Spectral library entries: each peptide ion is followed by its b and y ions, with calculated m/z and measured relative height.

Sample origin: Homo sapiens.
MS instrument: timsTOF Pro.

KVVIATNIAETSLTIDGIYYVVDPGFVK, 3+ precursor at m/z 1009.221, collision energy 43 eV
- (547.324 m/z, 100) "y5"
- (593.811 m/z, 65) "y10^2+"
- (662.351 m/z, 47) "y6"
- (721.417 m/z, 99) "b14^2+"
- (726.451 m/z, 12) "b7"
- (761.419 m/z, 52) "y7"
- (777.959 m/z, 60) "b15^2+"
- (835.472 m/z, 55) "b16^2+"
- (860.488 m/z, 41) "y8"
- (863.983 m/z, 69) "b17^2+"
- (1023.551 m/z, 31) "y9"
- (1140.662 m/z, 31) "b11"
- (1186.614 m/z, 77) "y10"
- (1299.698 m/z, 18) "y11"
- (1471.747 m/z, 31) "y13"

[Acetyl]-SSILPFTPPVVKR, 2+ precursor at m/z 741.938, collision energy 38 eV
- (303.214 m/z, 60) "y2"
- (330.166 m/z, 65) "b3"
- (402.282 m/z, 60) "y3"
- (443.250 m/z, 88) "b4"
- (540.303 m/z, 28) "b5"
- (687.371 m/z, 52) "b6"
- (695.456 m/z, 100) "y6"
- (796.504 m/z, 34) "y7"
- (943.572 m/z, 41) "y8"
- (1040.625 m/z, 60) "y9"
- (1153.709 m/z, 38) "y10"

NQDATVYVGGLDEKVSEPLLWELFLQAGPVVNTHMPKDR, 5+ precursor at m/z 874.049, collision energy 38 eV
- (358.136 m/z, 49) "b3"
- (392.200 m/z, 5) "y6^2+"
- (429.173 m/z, 54) "b4"
- (515.294 m/z, 57) "y4"
- (530.221 m/z, 59) "b5"
- (549.280 m/z, 13) "y9^2+"
- (629.289 m/z, 27) "b6"
- (646.334 m/z, 46) "y5"
- (647.340 m/z, 94) "y11^2+"
- (675.851 m/z, 100) "y12^2+"
- (711.370 m/z, 64) "y13^2+"
- (775.399 m/z, 47) "y14^2+"
- (783.393 m/z, 6) "y6"
- (792.352 m/z, 32) "b7"
- (831.941 m/z, 57) "y15^2+"
- (891.421 m/z, 42) "b8"
- (903.431 m/z, 61) "b17^2+"
- (905.475 m/z, 53) "y16^2+"
- (962.017 m/z, 58) "y17^2+"
- (998.484 m/z, 15) "y8"
- (1008.500 m/z, 46) "b19^2+"
- (1065.042 m/z, 50) "b20^2+"
- (1097.552 m/z, 13) "y9"
- (1119.578 m/z, 37) "y19^2+"
- (1158.081 m/z, 27) "b21^2+"
- (1222.603 m/z, 57) "b22^2+"

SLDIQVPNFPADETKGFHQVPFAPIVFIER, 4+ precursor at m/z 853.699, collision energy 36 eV
- (316.150 m/z, 59) "b3"
- (429.234 m/z, 56) "b4"
- (557.293 m/z, 47) "b5"
- (594.842 m/z, 70) "y10^2+"
- (656.361 m/z, 100) "b6"
- (663.382 m/z, 39) "y5"
- (776.466 m/z, 52) "y6"
- (873.519 m/z, 49) "y7"
- (993.552 m/z, 68) "y17^2+"
- (1091.625 m/z, 18) "y9"
- (1112.555 m/z, 29) "b20^2+"
- (1188.678 m/z, 55) "y10"
- (1199.631 m/z, 36) "y21^2+"
- (1270.134 m/z, 44) "b23^2+"
- (1287.746 m/z, 28) "y11"
- (1378.713 m/z, 34) "y24^2+"

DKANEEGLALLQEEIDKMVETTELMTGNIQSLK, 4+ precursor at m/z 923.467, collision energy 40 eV
- (260.197 m/z, 11) "y2"
- (347.229 m/z, 34) "y3"
- (429.204 m/z, 15) "b8^2+"
- (430.745 m/z, 21) "y8^2+"
- (464.722 m/z, 14) "b9^2+"
- (475.287 m/z, 8) "y4"
- (496.266 m/z, 19) "y9^2+"
- (521.264 m/z, 25) "b10^2+"
- (552.808 m/z, 17) "y10^2+"
- (558.252 m/z, 11) "b5"
- (577.806 m/z, 16) "b11^2+"
- (588.372 m/z, 11) "y5"
- (617.329 m/z, 13) "y11^2+"
- (687.294 m/z, 7) "b6"
- (702.414 m/z, 21) "y6"
- (706.357 m/z, 14) "b13^2+"
- (759.436 m/z, 100) "y7"
- (770.878 m/z, 28) "b14^2+"
- (827.420 m/z, 11) "b15^2+"
- (857.400 m/z, 49) "b8"
- (860.484 m/z, 52) "y8"
- (884.934 m/z, 9) "b16^2+"
- (928.437 m/z, 46) "b9"
- (948.981 m/z, 20) "b17^2+"
- (991.524 m/z, 60) "y9"
- (1014.501 m/z, 20) "b18^2+"
- (1041.521 m/z, 31) "b10"
- (1064.036 m/z, 16) "b19^2+"
- (1104.608 m/z, 13) "y10"
- (1128.557 m/z, 10) "b20^2+"
- (1140.577 m/z, 11) "y20^2+"
- (1154.605 m/z, 8) "b11"
- (1179.081 m/z, 26) "b21^2+"
- (1205.098 m/z, 5) "y21^2+"
- (1229.604 m/z, 15) "b22^2+"
- (1233.651 m/z, 12) "y11"
- (1269.127 m/z, 17) "y22^2+"
- (1282.664 m/z, 4) "b12"
- (1294.126 m/z, 24) "b23^2+"
- (1334.698 m/z, 2) "y12"
- (1350.668 m/z, 10) "b24^2+"
- (1411.706 m/z, 4) "b13"

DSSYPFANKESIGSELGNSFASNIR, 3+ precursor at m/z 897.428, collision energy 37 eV
- (290.098 m/z, 43) "b3"
- (489.278 m/z, 59) "y4"
- (560.315 m/z, 100) "y5"
- (647.823 m/z, 77) "y12^2+"
- (676.334 m/z, 66) "y13^2+"
- (697.283 m/z, 86) "b6"
- (768.320 m/z, 43) "b7"
- (794.416 m/z, 60) "y7"
- (806.860 m/z, 62) "b15^2+"
- (863.402 m/z, 73) "b16^2+"
- (882.363 m/z, 76) "b8"
- (908.458 m/z, 42) "y8"
- (961.982 m/z, 53) "y18^2+"
- (965.480 m/z, 39) "y9"
- (1119.561 m/z, 48) "y21^2+"
- (1244.609 m/z, 79) "y23^2+"

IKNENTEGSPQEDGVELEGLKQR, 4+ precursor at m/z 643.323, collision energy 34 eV
- (216.140 m/z, 61) "y3^2+"
- (422.256 m/z, 97) "y7^2+"
- (431.272 m/z, 30) "y3"
- (485.272 m/z, 68) "b4"
- (486.777 m/z, 59) "y8^2+"
- (487.233 m/z, 51) "b9^2+"
- (536.311 m/z, 64) "y9^2+"
- (544.357 m/z, 38) "y4"
- (564.822 m/z, 76) "y10^2+"
- (599.315 m/z, 70) "b5"
- (601.378 m/z, 74) "y5"
- (622.336 m/z, 100) "y11^2+"
- (664.310 m/z, 7) "b12^2+"
- (686.857 m/z, 85) "y12^2+"
- (700.362 m/z, 62) "b6"
- (730.421 m/z, 80) "y6"
- (750.886 m/z, 65) "y13^2+"
- (799.413 m/z, 40) "y14^2+"
- (829.405 m/z, 67) "b7"
- (843.505 m/z, 66) "y7"
- (871.439 m/z, 36) "y16^2+"
- (886.427 m/z, 62) "b8"
- (972.547 m/z, 57) "y8"
- (973.458 m/z, 87) "b9"
- (1128.637 m/z, 66) "y10"
- (1372.707 m/z, 31) "y12"

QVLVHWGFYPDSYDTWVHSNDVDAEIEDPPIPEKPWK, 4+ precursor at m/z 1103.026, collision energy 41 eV
- (449.263 m/z, 7) "y7^2+"
- (546.316 m/z, 62) "y9^2+"
- (558.340 m/z, 100) "y4"
- (784.435 m/z, 64) "y6"
- (824.933 m/z, 97) "y14^2+"
- (967.515 m/z, 36) "b8"
- (1091.625 m/z, 16) "y9"
- (1130.578 m/z, 28) "b9"
- (1159.537 m/z, 61) "b19^2+"
- (1206.652 m/z, 40) "y10"
- (1274.072 m/z, 61) "b21^2+"

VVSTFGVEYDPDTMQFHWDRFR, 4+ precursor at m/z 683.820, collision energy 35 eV
- (478.288 m/z, 59) "y3"
- (534.292 m/z, 60) "b5"
- (596.294 m/z, 74) "y8^2+"
- (661.814 m/z, 58) "y9^2+"
- (769.852 m/z, 56) "y11^2+"
- (818.378 m/z, 66) "y12^2+"
- (819.425 m/z, 100) "b8"
- (875.891 m/z, 65) "y13^2+"
- (1021.944 m/z, 63) "y15^2+"
- (1099.989 m/z, 72) "y17^2+"

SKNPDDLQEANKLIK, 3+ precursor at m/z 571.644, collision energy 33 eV
- (216.134 m/z, 77) "b2"
- (260.197 m/z, 66) "y2"
- (330.177 m/z, 21) "b3"
- (373.281 m/z, 71) "y3"
- (501.376 m/z, 33) "y4"
- (615.419 m/z, 44) "y5"
- (643.851 m/z, 40) "y11^2+"
- (657.284 m/z, 47) "b6"
- (686.456 m/z, 41) "y6"
- (692.378 m/z, 100) "y12^2+"
- (770.368 m/z, 38) "b7"
- (815.499 m/z, 25) "y7"
- (943.557 m/z, 56) "y8"
- (1171.668 m/z, 28) "y10"
- (1212.549 m/z, 37) "b11"

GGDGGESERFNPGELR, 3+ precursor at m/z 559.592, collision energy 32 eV
- (474.267 m/z, 71) "y4"
- (559.291 m/z, 35) "y9^2+"
- (571.320 m/z, 78) "y5"
- (602.807 m/z, 81) "y10^2+"
- (667.328 m/z, 65) "y11^2+"
- (695.839 m/z, 78) "y12^2+"
- (724.350 m/z, 100) "y13^2+"
- (781.863 m/z, 48) "y14^2+"
- (832.431 m/z, 43) "y7"
- (845.338 m/z, 62) "b9"
- (1106.450 m/z, 23) "b11"

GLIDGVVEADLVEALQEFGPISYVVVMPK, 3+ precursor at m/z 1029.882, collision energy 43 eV
- (244.166 m/z, 30) "y2"
- (284.197 m/z, 9) "b3"
- (375.206 m/z, 71) "y3"
- (399.224 m/z, 33) "b4"
- (418.241 m/z, 18) "y7^2+"
- (456.245 m/z, 19) "b5"
- (474.274 m/z, 32) "y4"
- (555.314 m/z, 100) "b6"
- (566.825 m/z, 84) "y10^2+"
- (573.343 m/z, 42) "y5"
- (595.336 m/z, 14) "y11^2+"
- (654.382 m/z, 83) "b7"
- (668.870 m/z, 57) "y12^2+"
- (672.411 m/z, 30) "y6"
- (733.392 m/z, 25) "y13^2+"
- (783.425 m/z, 35) "b8"
- (797.421 m/z, 43) "y14^2+"
- (835.475 m/z, 37) "y7"
- (853.963 m/z, 25) "y15^2+"
- (854.462 m/z, 41) "b9"
- (889.482 m/z, 4) "y16^2+"
- (922.507 m/z, 63) "y8"
- (954.003 m/z, 5) "y17^2+"
- (969.489 m/z, 18) "b10"
- (1003.537 m/z, 12) "y18^2+"
- (1035.591 m/z, 17) "y9"
- (1060.079 m/z, 17) "y19^2+"
- (1082.573 m/z, 43) "b11"
- (1117.593 m/z, 8) "y20^2+"
- (1132.643 m/z, 38) "y10"
- (1153.111 m/z, 11) "y21^2+"
- (1181.641 m/z, 45) "b12"
- (1189.665 m/z, 60) "y11"
- (1217.632 m/z, 10) "y22^2+"
- (1267.167 m/z, 25) "y23^2+"
- (1310.684 m/z, 18) "b13"
- (1336.733 m/z, 24) "y12"
- (1381.721 m/z, 14) "b14"
- (1465.776 m/z, 19) "y13"
- (1494.805 m/z, 7) "b15"
- (1593.834 m/z, 12) "y14"
- (1622.864 m/z, 4) "b16"